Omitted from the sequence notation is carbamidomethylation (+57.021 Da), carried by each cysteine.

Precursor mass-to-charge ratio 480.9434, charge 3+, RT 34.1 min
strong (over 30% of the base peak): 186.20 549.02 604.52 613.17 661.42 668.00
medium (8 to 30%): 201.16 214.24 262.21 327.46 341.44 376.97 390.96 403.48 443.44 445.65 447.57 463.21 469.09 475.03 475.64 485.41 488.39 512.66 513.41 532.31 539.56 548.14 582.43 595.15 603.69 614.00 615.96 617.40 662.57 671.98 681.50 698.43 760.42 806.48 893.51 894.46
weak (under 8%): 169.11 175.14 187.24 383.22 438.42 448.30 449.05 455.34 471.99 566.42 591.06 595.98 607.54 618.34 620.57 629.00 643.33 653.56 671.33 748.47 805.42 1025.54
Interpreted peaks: 175.14 y1; 201.16 b2; 341.44 b6(2+); 390.96 b7(2+); 455.34 b8(2+); 475.03 precursor-H2O(3+); 485.41 b4; 532.31 y4; 582.43 b5; 643.33 y5-H2O; 661.42 y5; 662.57 y5+i; 671.33 y11(2+); 681.50 b6; 760.42 y6
Sequence: VTRKPVVEEVER (prob. 99%)
Elemental formula: C62H109N19O20
Calculated mass: 1439.8096 Da
Error: -0.9 ppm
Intensity explained: 21%
Protein: Titin (TTN, A0ABM5EUM0)
Protein positions: 10301-10312
Observed mass: 1439.808 Da
Order not shown by the fragments: R3-K4, E9-E11

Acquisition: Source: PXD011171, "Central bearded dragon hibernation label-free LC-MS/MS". The sample was sourced from Pogona vitticeps. enzyme=trypsin. Instrument used: Orbitrap Fusion Lumos. MS2 resolution: low (0.5 m/z tolerance).